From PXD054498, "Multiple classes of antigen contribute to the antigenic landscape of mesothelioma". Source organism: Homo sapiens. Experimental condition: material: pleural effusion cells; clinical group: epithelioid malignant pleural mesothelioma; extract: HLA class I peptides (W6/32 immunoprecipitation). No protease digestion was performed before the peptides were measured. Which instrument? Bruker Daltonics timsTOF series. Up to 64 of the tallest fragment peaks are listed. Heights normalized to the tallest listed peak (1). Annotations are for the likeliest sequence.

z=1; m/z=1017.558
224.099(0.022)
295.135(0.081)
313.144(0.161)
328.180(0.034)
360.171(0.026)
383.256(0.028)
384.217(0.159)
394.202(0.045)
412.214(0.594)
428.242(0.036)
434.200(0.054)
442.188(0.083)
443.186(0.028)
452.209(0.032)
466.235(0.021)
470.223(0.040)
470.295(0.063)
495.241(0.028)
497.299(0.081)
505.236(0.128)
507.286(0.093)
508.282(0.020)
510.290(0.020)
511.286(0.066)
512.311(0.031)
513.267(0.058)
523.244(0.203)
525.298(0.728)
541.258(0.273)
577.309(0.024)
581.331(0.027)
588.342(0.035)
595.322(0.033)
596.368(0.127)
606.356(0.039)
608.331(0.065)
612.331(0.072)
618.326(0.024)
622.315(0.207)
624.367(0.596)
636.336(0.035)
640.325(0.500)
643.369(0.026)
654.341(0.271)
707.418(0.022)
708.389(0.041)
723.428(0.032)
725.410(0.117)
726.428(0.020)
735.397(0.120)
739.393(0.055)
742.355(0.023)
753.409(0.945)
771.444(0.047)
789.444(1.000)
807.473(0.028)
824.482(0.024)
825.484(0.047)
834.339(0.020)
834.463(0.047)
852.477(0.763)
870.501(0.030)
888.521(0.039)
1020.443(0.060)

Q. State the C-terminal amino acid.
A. Phenylalanine [F].

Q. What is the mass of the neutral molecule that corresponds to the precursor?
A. 1016.551 Da, where the mass equals 1 times (m/z − 1.00728).

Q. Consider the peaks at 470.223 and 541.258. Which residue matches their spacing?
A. Peak-to-peak difference 71.035; matches alanine (A), residue mass 71.037.

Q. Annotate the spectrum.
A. y8+ (789.444), y9+ +V (888.521), b5+ (470.223), b6+ +A (541.258), b7+ +V (640.325), b8+ +L (753.409), b9+ +V (852.477), y9-H2O+ (870.501), b5-H2O+ (452.209), b6-H2O+ (523.244), b7-H2O+ (622.315), b8-H2O+ (735.397), b9-H2O+ (834.463), a6+ (513.267), a7+ (612.331), a8+ (725.410), a9+ (824.482), int PGSA (313.144), int PGSAV (412.214), int PGSAVL (525.298)

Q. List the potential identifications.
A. EVPGSAVLVF
Certainty: near certain